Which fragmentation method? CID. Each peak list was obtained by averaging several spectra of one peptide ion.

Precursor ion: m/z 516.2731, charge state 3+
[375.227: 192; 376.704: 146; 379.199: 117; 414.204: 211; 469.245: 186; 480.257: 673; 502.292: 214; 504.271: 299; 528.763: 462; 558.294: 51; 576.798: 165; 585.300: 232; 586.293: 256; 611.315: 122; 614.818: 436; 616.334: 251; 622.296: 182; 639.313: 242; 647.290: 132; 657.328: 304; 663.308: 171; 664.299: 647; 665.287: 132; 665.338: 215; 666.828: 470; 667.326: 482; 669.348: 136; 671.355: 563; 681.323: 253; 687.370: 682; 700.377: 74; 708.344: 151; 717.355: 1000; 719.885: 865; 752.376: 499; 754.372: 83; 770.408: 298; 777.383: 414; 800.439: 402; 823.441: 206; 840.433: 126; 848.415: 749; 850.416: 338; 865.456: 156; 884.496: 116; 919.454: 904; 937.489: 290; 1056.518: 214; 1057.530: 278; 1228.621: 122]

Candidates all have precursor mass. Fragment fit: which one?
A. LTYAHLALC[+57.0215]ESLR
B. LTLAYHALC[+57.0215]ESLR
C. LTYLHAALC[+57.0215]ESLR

LTYLHAALC[+57.0215]ESLR, candidate C. In terms of matched b and y ions, the counts are 10 for A, 8 for B and 12 for C.

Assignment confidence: 0.99
Fragment annotation: y3 at 375.227 | b7-18^2+ at 376.704 | int YLH at 414.204 | y4 at 504.271 | y9^2+ at 528.763 | y10^2+ at 585.300 | y5 at 664.299 | y11^2+ at 666.828 | y11^2+ iso1 at 667.326 | y12-18^2+ at 708.344 | y12^2+ at 717.355 | b7 at 770.408 | y6 at 777.383 | y7 at 848.415 | y8 at 919.454 | y9 at 1056.518 | y9 iso1 at 1057.530